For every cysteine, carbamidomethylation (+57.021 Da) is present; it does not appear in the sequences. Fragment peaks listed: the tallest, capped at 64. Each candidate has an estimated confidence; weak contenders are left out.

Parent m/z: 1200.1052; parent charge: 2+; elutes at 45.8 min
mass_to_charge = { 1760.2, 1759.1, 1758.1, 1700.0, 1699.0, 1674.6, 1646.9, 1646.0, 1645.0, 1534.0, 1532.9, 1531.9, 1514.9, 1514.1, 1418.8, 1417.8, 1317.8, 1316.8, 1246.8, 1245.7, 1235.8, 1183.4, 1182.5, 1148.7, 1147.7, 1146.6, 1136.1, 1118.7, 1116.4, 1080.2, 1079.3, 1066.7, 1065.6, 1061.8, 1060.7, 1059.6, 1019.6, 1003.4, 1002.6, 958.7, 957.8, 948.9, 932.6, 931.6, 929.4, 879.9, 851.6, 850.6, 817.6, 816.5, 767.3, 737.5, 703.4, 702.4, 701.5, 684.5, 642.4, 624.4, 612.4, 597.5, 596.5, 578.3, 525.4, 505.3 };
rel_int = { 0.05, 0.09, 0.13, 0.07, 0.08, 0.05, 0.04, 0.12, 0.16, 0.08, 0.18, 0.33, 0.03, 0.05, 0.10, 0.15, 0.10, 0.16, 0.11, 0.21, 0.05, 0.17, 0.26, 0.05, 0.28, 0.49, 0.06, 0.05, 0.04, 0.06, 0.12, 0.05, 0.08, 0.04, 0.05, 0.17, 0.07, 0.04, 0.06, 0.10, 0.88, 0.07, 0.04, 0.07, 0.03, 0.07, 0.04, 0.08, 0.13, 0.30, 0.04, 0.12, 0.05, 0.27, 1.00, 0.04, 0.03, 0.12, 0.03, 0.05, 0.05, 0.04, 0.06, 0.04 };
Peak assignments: 505.3 (y4), 525.4 (b6-H2O), 624.4 (b7-H2O), 642.4 (b7), 684.5 (y6-NH3), 701.5 (y6), 702.4 (y6 iso1), 737.5 (b8-H2O), 816.5 (y7), 817.6 (y7 iso1), 850.6 (b9-H2O), 931.6 (y8), 932.6 (y8 iso1), 957.8 (y19++), 1002.6 (y9), 1003.4 (y9 iso1), 1059.6 (y10), 1060.7 (y10 iso1), 1065.6 (b11-H2O), 1079.3 (y22++), 1146.6 (y11), 1147.7 (y11 iso1), 1235.8 (b13-H2O), 1245.7 (y12), 1246.8 (y12 iso1), 1316.8 (y13), 1317.8 (y13 iso1), 1417.8 (y14), 1418.8 (y14 iso1), 1531.9 (y15), 1532.9 (y15 iso1), 1645.0 (y16), 1646.0 (y16 iso1), 1699.0 (b18), 1700.0 (b18 iso1), 1758.1 (y17), 1759.1 (y17 iso1)
Likeliest peptide: ELGADGVLLNTAVSGADDPVKMAR
P(correct): 99%
Calculated monoisotopic mass: 2398.2162 Da
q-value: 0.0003
Source protein: Thiazole synthase (thiG, O31618)
Species: Bacillus subtilis
Measured neutral mass: 2398.196 Da
Termini: one end was not made by the enzyme

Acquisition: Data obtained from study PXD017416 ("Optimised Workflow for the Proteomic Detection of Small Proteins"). organism=Bacillus subtilis subsp. subtilis str. 168. Experimental condition: strain: 168 trp+; material: cells (intracellular proteins); extract: Arg-C digest; method: LTQ Orbitrap Elite, CID. Which fragmentation method? CID. MS2 resolution: low (0.5 m/z tolerance).